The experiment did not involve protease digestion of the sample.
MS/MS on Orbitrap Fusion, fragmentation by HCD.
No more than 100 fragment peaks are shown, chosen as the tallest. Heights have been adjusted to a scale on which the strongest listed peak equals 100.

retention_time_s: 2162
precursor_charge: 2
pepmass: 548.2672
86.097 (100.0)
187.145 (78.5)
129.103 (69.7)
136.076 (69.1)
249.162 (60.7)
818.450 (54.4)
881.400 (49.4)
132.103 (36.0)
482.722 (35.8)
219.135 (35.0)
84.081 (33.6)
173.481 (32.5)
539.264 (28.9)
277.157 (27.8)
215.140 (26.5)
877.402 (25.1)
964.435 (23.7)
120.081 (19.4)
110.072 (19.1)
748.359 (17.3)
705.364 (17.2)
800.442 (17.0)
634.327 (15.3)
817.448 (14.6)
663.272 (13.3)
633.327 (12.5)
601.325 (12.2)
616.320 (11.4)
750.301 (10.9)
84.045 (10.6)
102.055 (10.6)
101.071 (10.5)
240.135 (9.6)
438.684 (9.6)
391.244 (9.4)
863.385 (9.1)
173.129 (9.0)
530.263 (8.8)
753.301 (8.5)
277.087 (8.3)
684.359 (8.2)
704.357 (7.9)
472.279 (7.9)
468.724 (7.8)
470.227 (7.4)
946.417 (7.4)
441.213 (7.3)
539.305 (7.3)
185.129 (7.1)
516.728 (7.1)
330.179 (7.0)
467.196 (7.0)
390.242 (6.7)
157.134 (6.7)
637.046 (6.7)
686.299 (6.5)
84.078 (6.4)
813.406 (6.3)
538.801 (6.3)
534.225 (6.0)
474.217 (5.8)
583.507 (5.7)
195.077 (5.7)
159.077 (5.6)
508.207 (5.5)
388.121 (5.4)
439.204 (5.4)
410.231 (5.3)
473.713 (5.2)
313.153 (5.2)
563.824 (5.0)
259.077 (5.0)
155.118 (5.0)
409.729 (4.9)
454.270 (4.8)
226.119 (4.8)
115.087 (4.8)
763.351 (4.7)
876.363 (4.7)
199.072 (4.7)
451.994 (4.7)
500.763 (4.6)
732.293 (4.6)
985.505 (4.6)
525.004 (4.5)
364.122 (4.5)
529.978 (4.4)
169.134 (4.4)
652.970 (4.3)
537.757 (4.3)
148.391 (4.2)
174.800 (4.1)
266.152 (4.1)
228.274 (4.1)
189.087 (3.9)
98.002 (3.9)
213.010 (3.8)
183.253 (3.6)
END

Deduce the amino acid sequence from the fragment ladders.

Precursor neutral mass is 1094.520 Da (m/z 548.2672, charge state 2+).

With water plus a proton (19.018) as the starting point, the y ladder from the C-terminus reads:
y1 132.103: +113.085 = L/I
y2 219.135: +87.032 = S
y ion 753.301: +534.166 = a stretch that the mass alone does not identify
y ion 881.400: +128.099 = K
MH+ - last y ion: 214.13 = a gap (could be L/I + T, in either order)

For the b series, read from the N-terminus and start from a proton (1.007):
b2 215.140: +214.133 = a gap (could be L/I + T, in either order)
b4 472.279: +257.139 = a gap (could be E + K, or R + T, in either order)
b5 601.325: +129.046 = E
b6 748.359: +147.034 = M(+15.99)
b7 877.402: +129.043 = E
b8 964.435: +87.033 = S
From the last b ion up to MH+ less water: 113.08 = L/I

Between the cleavages of b 472.279 and y 753.301, by the precursor mass: 129.05 = E

Partial sequence: [214.133]KEEM(ox)ESL. I and L are not distinguished.

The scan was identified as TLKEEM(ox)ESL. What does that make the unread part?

- TL: calculated 214.132, observed 214.133
Peptide mass: 1094.517 Da (calculated).

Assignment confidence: firm
Ion assignments: 86.097 (imm(L/I)), 187.145 (a(2)), 881.400 (y(7)), 132.103 (y(1)), 482.722 (b(8)++), 219.135 (y(2)), 84.081 (imm(K-NH3)), 539.264 (prec-H2O++), 215.140 (b(2)), 877.402 (b(7)), 964.435 (b(8)), 748.359 (b(6)), 601.325 (b(5)), 84.045 (imm(E-H2O)), 102.055 (imm(E)), 863.385 (y(7)-H2O), 753.301 (y(6)), 684.359 (b(6)-CH4SO), 472.279 (b(4)), 946.417 (b(8)-H2O), 813.406 (b(7)-CH4SO), 534.225 (internal KEEM(ox)), 474.217 (b(8)-H2O++ iso1), 439.204 (b(7)++), 473.713 (b(8)-H2O++), 454.270 (b(4)-H2O), 364.122 (internal M(ox)ES)